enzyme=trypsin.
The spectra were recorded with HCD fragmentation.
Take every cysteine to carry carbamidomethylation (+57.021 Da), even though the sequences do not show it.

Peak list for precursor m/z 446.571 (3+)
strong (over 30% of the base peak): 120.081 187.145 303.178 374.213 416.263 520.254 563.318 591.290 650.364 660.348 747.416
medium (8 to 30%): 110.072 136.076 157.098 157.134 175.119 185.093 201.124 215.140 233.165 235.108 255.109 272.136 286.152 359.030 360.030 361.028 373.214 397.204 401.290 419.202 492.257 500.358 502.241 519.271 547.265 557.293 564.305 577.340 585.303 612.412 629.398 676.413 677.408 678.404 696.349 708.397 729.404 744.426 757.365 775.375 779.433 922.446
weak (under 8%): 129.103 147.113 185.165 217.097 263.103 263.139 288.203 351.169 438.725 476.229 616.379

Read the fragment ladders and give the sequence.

Precursor neutral mass is 1336.691 Da (m/z 446.571, charge state 3+).

y series | from C-terminus | start H2O + H+ (19.018):
y1 175.119: +156.101 = R
y2 303.178: +128.059 = Q
y3 416.263: +113.085 = L/I
y5 650.364: +234.101 = a gap that may be A + Y, or F + S, or H + P (this step gives no order)
y6 747.416: +97.052 = P
Mass difference, last y ion to MH+: 590.28 = an unread stretch

b ions, from the N-terminus, starting at a proton (1.007):
b2 272.136: +271.129 = a gap that may be D + R (this step gives no order)
b3 419.202: +147.066 = F
b4 520.254: +101.052 = T
b5 591.290: +71.036 = A
b7 775.375: +184.085 = a gap that may be P + S (this step gives no order)
b8 922.446: +147.071 = F
What is left from the last b ion to MH+ less water: 397.24 = an unread stretch

b 775.375 plus y 650.364 differs from the neutral mass plus two protons by 87.03 = S

Putting the steps together: (271.129 Da)FTAPSFLQR. This is not a full sequence. Leu and Ile weigh the same, so both are written L.

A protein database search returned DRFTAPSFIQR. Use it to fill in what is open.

271.129: DR, 271.128 by calculation
Total: 1336.689 Da calculated, 1336.691 Da from the precursor.

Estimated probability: 0.99
Labelled peaks: 175.119 [y1], 303.178 [y2], 416.263 [y3], 650.364 [y5], 747.416 [y6], 374.213 [y6 2+], 272.136 [b2], 419.202 [b3], 520.254 [b4], 591.290 [b5], 775.375 [b7], 922.446 [b8], 286.152 [y2-NH3], 729.404 [y6-H2O], 255.109 [b2-NH3], 502.241 [b4-H2O], 757.365 [b7-H2O], 492.257 [a4], 157.098 [internal PS-CO], 185.093 [internal PS], 217.097 [internal SF-H2O], 235.108 [internal SF], 120.081 [immonium F]